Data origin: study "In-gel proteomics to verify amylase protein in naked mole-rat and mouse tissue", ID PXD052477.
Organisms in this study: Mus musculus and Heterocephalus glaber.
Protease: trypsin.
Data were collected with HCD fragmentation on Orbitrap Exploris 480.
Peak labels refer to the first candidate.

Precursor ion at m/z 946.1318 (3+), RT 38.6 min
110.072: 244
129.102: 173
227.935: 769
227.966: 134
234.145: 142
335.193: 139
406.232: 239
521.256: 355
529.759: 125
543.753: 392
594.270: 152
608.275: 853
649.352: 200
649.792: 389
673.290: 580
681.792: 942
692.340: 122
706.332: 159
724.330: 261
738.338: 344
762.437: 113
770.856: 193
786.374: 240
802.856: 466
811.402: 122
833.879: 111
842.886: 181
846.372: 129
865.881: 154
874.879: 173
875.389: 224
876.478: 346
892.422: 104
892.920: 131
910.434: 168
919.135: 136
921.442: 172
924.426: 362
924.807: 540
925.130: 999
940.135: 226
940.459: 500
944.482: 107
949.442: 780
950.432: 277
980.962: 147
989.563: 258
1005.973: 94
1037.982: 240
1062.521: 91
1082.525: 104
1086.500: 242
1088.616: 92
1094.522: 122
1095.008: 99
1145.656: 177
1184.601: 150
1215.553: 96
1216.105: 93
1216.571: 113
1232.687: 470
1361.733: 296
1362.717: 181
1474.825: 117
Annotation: 234.15 y2+, 335.19 y3+, 406.23 y4+, 521.26 y5+, 649.35 y6+, 762.44 y7+, 876.48 y8+, 989.56 y9+, 1145.66 y11+, 1232.69 y12+, 1361.73 y13+, 1474.83 y14+, 944.48 y17++, 673.29 b6+, 786.37 b7+, 949.44 b8+, 1086.50 b9+, 543.75 b9++, 1215.55 b10+, 608.28 b10++, 681.79 b11++, 738.34 b12++, 802.86 b13++, 846.37 b14++, 874.88 b15++, 924.43 b16++, 980.96 b17++, 1037.98 b18++, 1094.52 b19++, 129.10 y1-H2O+, 865.88 b15-H2O++, 921.44 a8+, 940.14 precursor-H2O+++, 940.46 precursor-NH3+++, 110.07 H immonium, 875.39 b15++ isotope
Proposed peptides:
1. TREGNDLYHEM[Oxidation]IESGVINLKDATSK (99%)
Elemental formula: C119H194N34O44S
Mass error: +0.9 ppm
Cleavages seen: 18 of 24
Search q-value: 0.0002
Stretches of unproven order: T1-D6, S24-K25